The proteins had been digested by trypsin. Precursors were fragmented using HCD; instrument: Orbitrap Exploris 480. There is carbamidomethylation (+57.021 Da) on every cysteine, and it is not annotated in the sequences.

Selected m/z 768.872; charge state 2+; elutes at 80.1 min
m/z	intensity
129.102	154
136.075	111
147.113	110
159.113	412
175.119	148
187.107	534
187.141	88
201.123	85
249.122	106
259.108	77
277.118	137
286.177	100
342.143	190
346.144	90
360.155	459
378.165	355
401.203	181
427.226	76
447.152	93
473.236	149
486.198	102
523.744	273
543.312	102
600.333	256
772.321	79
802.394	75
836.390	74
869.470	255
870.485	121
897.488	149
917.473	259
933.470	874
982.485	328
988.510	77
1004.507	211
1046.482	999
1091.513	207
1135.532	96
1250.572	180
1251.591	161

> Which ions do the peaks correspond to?
y1 = 147.113; y5 = 600.333; y7 = 802.394; y9 = 1046.482; y9^2 = 523.744; b2 = 277.118; b3 = 378.165; y1-18 = 129.102; y9-64 = 982.485; b2-18 = 259.108; b3-18 = 360.155; b4-18 = 473.236; a2 = 249.122; int PM(ox)SD = 447.152

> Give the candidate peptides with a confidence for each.
1. EFTIPM(ox)SDPEVQK - 0.90
Likely co-fragmented peptide: SVVDMAPETM(ox)GALAK (2+), giving b2 = 187.107; b3 = 286.177; b4 = 401.203; y9 = 933.470; y10 = 1004.507; y12 = 1250.572